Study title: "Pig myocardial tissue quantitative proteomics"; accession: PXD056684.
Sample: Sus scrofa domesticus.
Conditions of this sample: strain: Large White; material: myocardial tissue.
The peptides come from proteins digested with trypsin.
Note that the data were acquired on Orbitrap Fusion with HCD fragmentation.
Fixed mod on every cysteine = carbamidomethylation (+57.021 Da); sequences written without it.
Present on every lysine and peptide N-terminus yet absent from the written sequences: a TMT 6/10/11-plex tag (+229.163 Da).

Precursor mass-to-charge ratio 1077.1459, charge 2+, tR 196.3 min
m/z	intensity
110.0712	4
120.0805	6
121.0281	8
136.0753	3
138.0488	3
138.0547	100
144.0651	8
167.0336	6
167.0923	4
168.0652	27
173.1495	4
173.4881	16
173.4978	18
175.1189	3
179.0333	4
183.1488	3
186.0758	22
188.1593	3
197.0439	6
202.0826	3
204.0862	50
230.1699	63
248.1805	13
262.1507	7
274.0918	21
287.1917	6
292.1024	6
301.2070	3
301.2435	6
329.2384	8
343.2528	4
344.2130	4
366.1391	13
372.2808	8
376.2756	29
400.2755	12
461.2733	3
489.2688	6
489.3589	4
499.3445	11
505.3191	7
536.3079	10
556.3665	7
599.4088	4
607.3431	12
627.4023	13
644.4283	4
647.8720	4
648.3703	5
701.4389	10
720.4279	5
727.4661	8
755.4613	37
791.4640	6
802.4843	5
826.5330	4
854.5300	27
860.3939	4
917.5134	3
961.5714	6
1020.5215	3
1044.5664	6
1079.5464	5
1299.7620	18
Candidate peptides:
#1 GIVGAQVPLGAGIALACK, probability 99%
Mods: only the fixed ones
Theoretical neutral mass: 2152.2808 Da
Precursor mass error: -1.6 ppm
Explained intensity: 38%
Bonds covered: 13 of 17
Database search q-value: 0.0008
Termini: one end was not made by the enzyme
Stretches of unproven order: P8-A11, G12-I13
Assigned peaks: 376.2756 = y(1)+; 536.3079 = y(2)+; 607.3431 = y(3)+; 720.4279 = y(4)+; 791.4640 = y(5)+; 961.5714 = y(7)+; 1299.7620 = y(11)+; 287.1917 = b(1)+; 400.2755 = b(2)+; 499.3445 = b(3)+; 556.3665 = b(4)+; 627.4023 = b(5)+; 755.4613 = b(6)+; 854.5300 = b(7)+; 372.2808 = a(2)+; 599.4088 = a(5)+; 727.4661 = a(6)+; 826.5330 = a(7)+; 230.1699 = cleaved tag